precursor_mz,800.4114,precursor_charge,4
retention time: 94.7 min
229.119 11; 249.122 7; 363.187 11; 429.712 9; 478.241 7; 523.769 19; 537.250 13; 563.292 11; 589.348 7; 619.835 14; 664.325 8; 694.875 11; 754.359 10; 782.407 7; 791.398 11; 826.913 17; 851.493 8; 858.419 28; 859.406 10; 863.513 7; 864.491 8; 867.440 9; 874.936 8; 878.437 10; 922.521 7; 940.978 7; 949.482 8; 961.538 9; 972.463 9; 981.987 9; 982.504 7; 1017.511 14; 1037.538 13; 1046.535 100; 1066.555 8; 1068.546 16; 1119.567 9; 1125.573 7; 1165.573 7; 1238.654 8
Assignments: 664.325 (y6) | 874.936 (y17^2) | 981.987 (y19^2) | 1017.511 (y20^2) | 754.359 (b7) | 867.440 (b8) | 1066.555 (b10)
Candidate: PVTTPEEIAQVATISANGDKDIGNIISDAMK
P(correct): 0.60
Observed mass: 3197.616 Da

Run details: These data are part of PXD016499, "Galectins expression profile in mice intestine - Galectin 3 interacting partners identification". Sample: Mus musculus. The sample: strain: C57BL/6; material: jejunum enterocytes. Digest: trypsin. MS2 fragmentation method: HCD.